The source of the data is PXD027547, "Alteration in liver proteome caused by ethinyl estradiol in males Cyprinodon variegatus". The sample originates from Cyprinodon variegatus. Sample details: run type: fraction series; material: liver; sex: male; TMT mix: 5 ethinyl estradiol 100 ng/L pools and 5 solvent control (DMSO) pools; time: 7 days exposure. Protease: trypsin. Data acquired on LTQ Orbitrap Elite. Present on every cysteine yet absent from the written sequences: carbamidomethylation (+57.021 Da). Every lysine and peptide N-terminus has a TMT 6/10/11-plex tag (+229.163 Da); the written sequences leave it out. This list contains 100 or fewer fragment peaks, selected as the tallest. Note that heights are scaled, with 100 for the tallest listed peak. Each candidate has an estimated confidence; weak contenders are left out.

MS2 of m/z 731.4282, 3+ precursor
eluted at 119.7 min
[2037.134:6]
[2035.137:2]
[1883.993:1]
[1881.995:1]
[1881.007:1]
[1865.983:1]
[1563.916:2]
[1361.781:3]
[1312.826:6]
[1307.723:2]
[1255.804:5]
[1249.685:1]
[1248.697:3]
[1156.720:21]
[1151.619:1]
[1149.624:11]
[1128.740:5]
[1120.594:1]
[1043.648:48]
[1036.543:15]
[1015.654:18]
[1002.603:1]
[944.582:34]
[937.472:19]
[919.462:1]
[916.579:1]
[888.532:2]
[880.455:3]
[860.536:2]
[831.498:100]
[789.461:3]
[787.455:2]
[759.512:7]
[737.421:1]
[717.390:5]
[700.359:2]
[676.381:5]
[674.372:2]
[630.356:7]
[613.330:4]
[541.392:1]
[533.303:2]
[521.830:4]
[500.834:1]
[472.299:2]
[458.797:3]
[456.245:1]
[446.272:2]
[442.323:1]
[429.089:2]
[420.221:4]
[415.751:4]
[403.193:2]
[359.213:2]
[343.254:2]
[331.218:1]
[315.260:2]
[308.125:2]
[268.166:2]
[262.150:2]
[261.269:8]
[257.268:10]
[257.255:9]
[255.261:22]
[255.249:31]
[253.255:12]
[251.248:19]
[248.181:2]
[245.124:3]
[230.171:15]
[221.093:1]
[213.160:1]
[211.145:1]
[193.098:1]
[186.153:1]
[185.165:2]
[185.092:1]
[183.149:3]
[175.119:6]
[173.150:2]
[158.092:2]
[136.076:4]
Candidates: {"EKDIVIVGYSPLGTSR": "confident"}
PTMs: only the fixed ones; Chemical formula: C93[13C]8H168N22[15N]2O29; Monoisotopic mass: 2191.2618 Da; Mass error: +0.4 ppm; Explained intensity: 61%; Backbone bonds with an ion: 13 of 15; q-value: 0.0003; From protein: Aldo-keto reductase family 1 member D1 (A0A3Q2CBN5); Organism: Cyprinodon variegatus; Stretches of unproven order: K2-D3, G13-T14
Peak assignments: 136.076 -> Y immonium; 158.092 -> y(1)-NH3; 175.119 -> y(1); 183.149 -> internal PL-CO; 185.092 -> internal SP; 185.165 -> internal IV-CO; 193.098 -> internal GY-CO; 211.145 -> internal PL; 213.160 -> internal IV; 221.093 -> internal GY; 230.171 -> intact tag; 245.124 -> y(2)-NH3; 262.150 -> y(2); 268.166 -> internal PLG; 308.125 -> internal GYS; 331.218 -> a(1); 359.213 -> b(1); 403.193 -> y(4)-NH3; 420.221 -> y(4); 456.245 -> internal PLGTS; 533.303 -> y(5); 613.330 -> y(6)-NH3; 630.356 -> y(6); 700.359 -> y(7)-NH3; 717.390 -> y(7); 831.498 -> b(3); 880.455 -> y(8); 919.462 -> y(9)-H2O; 937.472 -> y(9); 944.582 -> b(4); 1015.654 -> a(5); 1036.543 -> y(10); 1043.648 -> b(5); 1149.624 -> y(11); 1248.697 -> y(12); 1255.804 -> b(7); 1312.826 -> b(8); 1361.781 -> y(13)